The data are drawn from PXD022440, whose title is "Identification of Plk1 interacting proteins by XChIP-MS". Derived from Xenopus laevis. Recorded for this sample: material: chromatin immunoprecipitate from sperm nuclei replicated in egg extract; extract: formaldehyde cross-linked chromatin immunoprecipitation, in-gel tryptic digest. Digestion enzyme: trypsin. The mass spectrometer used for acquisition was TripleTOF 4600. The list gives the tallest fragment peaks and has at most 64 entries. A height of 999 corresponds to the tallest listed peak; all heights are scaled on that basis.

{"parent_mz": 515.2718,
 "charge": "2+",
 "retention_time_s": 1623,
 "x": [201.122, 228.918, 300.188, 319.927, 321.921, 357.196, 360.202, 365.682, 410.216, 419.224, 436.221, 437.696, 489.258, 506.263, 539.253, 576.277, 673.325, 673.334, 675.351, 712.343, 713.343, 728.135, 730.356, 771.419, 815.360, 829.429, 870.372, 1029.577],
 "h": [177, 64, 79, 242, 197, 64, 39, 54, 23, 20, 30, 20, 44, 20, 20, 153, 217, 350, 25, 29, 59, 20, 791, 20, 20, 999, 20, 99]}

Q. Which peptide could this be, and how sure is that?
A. TVVGPSENAR (prob. 99%)

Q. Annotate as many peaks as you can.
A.
360.202 → y3
576.277 → y5
673.325 → y6
730.356 → y7
365.682 → y7++
829.429 → y8
201.122 → b2
300.188 → b3
712.343 → y7-H2O
506.263 → prec-H2O++

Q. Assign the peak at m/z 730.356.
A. m/z 730.356 is assigned as y7, that is, the last 7 residues (GPSENAR), charge 1+.

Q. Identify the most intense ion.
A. mz=829.429; ion=y8; description=the last 8 residues (VGPSENAR), charge 1+